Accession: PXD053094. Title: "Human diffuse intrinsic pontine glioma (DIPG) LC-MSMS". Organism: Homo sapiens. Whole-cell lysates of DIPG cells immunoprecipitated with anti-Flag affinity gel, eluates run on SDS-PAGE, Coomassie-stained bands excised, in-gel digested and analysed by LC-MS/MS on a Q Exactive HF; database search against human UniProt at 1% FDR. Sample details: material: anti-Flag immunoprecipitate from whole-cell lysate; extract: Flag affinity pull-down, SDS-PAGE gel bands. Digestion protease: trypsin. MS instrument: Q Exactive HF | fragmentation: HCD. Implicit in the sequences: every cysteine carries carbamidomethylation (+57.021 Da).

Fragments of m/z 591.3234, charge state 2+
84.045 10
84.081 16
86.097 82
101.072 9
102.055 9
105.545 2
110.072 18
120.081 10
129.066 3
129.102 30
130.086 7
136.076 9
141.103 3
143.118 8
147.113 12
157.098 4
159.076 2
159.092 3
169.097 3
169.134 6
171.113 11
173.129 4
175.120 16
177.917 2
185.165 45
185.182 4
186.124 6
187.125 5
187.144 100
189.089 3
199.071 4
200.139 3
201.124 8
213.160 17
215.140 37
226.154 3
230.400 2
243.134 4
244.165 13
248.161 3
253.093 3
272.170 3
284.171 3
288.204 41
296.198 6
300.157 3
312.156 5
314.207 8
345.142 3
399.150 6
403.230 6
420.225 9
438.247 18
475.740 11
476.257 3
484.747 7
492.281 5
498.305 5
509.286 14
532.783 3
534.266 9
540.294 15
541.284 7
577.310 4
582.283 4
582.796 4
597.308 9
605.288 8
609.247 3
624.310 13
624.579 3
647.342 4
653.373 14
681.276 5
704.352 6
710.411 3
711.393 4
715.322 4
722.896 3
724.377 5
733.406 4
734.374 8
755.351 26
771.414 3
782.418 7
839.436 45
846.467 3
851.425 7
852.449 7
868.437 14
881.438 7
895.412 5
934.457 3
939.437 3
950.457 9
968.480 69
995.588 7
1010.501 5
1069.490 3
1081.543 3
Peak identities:
y1 147.113
y2 284.171
y4 438.247
y5 509.286
y6 624.310
y7 755.351
y8 868.437
b2 213.160
b3 314.207
y1-H2O 129.102
y1-NH3 130.086
y10-H2O++ 532.783
b3-H2O 296.198
a2 185.165
immonium K-NH3 84.081
immonium L/I 86.097
immonium H 110.072
Leading candidate: VITLMDAPGHK
Match confidence: 99%
Close rivals: nothing close
Modifications: none
Chemical formula: C52H88N14O15S
Precursor error: +4.1 ppm
Intensity explained: 31%
Bonds covered: 8 of 10
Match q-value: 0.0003
From protein: HBS1-like protein (HBS1L, Q9Y450)
Taxon: Homo sapiens
Neutral mass: 1180.632 Da